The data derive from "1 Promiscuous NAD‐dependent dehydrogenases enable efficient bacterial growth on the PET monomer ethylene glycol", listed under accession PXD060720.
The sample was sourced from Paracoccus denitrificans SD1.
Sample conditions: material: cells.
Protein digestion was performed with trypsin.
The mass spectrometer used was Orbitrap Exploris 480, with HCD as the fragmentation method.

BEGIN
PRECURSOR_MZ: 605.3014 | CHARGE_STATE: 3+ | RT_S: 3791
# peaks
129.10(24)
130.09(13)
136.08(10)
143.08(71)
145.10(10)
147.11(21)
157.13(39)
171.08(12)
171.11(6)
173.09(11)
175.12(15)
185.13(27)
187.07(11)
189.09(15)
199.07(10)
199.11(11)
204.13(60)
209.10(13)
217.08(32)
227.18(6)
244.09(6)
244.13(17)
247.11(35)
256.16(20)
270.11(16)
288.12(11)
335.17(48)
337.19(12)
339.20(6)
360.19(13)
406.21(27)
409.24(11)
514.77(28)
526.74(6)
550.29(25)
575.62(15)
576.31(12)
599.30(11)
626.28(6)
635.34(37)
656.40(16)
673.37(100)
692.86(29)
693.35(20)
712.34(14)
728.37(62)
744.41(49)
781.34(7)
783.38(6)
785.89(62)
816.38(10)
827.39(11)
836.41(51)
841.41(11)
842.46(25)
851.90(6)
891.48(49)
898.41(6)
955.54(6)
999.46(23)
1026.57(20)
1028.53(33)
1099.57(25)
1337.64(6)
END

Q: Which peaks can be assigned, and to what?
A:
y1+	147.11
y2+	204.13
y3+	335.17
y4+	406.21
y6+	576.31
y7+	673.37
y7++	337.19
y8+	744.41
y9+	891.48
y10+	1028.53
y10++	514.77
y11+	1099.57
y11++	550.29
y13++	635.34
y15++	728.37
y16++	785.89
y17++	836.41
b2+	143.08
b3+	244.13
y1-H2O+	129.10
y1-NH3+	130.09
b11-H2O++	526.74
precursor-H2O+++	599.30
int AT-CO	145.10
int GI	171.11
int AT	173.09
int DA	187.07
int TD-CO	189.09
int TD-H2O	199.07
int AH	209.10
int TD	217.08
int ADG	244.09
int ATD-H2O	270.11
int ATD	288.12
int APGL	339.20

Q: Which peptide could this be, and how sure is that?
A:
  AATDADGIAHFAPGLAMGK (99%)
Another precursor seems to contribute: AIALGEPEGLIK [z=2] - b2+ 185.13, b3+ 256.16, y6+ 656.40, y8+ 842.46, y9+ 955.54